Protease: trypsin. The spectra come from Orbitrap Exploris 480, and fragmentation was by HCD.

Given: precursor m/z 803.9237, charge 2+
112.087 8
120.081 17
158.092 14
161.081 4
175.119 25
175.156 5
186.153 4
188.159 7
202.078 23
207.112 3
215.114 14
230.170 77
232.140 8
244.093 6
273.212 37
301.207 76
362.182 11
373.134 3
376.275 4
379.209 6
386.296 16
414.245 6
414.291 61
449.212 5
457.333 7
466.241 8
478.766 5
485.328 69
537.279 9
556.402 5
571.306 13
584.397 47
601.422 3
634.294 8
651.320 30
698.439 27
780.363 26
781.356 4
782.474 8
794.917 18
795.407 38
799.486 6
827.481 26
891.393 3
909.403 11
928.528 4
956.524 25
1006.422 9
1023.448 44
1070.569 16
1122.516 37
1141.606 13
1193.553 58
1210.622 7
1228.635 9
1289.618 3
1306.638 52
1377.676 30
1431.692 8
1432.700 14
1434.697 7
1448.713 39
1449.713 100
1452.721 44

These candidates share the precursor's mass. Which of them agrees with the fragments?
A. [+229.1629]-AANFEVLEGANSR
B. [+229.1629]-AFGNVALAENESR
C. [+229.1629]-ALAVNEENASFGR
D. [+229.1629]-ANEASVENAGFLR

Answer: C

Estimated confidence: very strong, 99%
Peak assignments: {"R-NH3 immonium": 112.087, "F immonium": 120.081, "y1-NH3+": 158.092, "y1+": 175.119, "y2-NH3+": 215.114, "cleaved tag": 230.170, "y2+": 232.140, "internal NE": 244.093, "a1+": 273.212, "b1+": 301.207, "y3-NH3+": 362.182, "internal NEE": 373.134, "y3+": 379.209, "a2+": 386.296, "b2+": 414.291, "y4-NH3+": 449.212, "a3+": 457.333, "y4+": 466.241, "b3+": 485.328, "y5+": 537.279, "a4+": 556.402, "b4+": 584.397, "y6-NH3+": 634.294, "y6+": 651.320, "b5+": 698.439, "y7+": 780.363, "precursor-H2O++": 794.917, "precursor-NH3++": 795.407, "a6+": 799.486, "b6+": 827.481, "y8-H2O+": 891.393, "y8+": 909.403, "a7+": 928.528, "b7+": 956.524, "y9-NH3+": 1006.422, "y9+": 1023.448, "b8+": 1070.569, "y10+": 1122.516, "b9+": 1141.606, "y11+": 1193.553, "b10-H2O+": 1210.622, "b10+": 1228.635, "y12-NH3+": 1289.618, "y12+": 1306.638}